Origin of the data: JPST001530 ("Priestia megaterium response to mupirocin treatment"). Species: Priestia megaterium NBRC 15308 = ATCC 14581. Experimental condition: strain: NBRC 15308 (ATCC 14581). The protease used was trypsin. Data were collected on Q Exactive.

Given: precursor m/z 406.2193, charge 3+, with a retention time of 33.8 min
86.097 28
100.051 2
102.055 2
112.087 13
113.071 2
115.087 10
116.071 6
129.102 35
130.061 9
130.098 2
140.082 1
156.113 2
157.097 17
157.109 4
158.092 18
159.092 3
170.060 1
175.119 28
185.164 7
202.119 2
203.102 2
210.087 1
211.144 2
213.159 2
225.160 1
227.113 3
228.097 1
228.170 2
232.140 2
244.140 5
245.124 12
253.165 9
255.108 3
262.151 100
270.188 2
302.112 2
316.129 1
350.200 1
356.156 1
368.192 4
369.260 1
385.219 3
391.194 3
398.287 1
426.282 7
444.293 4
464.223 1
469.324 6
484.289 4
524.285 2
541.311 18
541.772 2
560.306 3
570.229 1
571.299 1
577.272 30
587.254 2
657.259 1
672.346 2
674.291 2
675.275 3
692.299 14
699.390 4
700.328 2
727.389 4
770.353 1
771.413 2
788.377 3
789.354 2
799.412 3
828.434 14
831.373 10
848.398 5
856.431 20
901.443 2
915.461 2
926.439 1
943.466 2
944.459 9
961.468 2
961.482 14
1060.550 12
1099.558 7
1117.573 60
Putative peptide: VGVIRDWESR
Match probability: 99%
Elemental formula: C53H85N17O16 | Explained intensity: 73% | Bond coverage: 9 of 9 | From protein: Small ribosomal subunit protein uS3 (rpsC, A0A0B6AS60) | Protein positions: 12-21 | Neutral mass: 1215.636 Da
Identified fragments: {"175.12": "y1", "262.15": "y2", "391.19": "y3", "577.27": "y4", "692.30": "y5", "848.40": "y6", "961.48": "y7", "1060.55": "y8", "1117.57": "y9", "157.10": "b2", "157.11": "y1-H2O", "158.09": "y1-NH3", "244.14": "y2-H2O", "245.12": "y2-NH3", "674.29": "y5-H2O", "675.28": "y5-NH3", "831.37": "y6-NH3", "943.47": "y7-H2O", "944.46": "y7-NH3", "1099.56": "y9-H2O", "129.10": "a2", "228.17": "a3", "185.16": "int VI-CO", "213.16": "int VI", "302.11": "int DW", "316.13": "int WE", "369.26": "int VIR", "385.22": "int IRD", "426.28": "int GVIR", "484.29": "int VIRD", "571.30": "int IRDW", "587.25": "int RDWE", "86.10": "imm L/I", "102.06": "imm E", "112.09": "imm R-NH3", "159.09": "imm W"}